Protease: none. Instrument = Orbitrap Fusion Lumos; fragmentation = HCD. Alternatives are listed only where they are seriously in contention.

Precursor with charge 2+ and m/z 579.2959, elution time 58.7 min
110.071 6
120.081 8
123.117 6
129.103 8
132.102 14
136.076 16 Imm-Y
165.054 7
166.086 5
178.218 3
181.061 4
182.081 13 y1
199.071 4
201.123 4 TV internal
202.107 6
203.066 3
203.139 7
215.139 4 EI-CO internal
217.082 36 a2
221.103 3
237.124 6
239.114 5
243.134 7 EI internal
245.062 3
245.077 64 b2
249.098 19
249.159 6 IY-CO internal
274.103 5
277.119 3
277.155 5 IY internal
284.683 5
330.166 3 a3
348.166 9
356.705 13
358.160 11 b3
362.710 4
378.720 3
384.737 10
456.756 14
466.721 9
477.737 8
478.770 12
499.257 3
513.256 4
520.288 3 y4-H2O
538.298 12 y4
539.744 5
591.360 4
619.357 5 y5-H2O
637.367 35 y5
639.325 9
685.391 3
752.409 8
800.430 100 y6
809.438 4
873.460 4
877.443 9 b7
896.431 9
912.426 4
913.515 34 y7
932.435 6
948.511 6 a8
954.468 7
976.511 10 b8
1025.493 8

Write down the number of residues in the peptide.
The peptide has 9 residues.

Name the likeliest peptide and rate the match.
DEIYVRTVY (99%)

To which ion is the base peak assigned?
The peak at m/z 800.430 comes from y6, that is, the last 6 residues (YVRTVY), charge 1+.

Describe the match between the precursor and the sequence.
m/z (calc) = 579.2955; error = +0.7 ppm.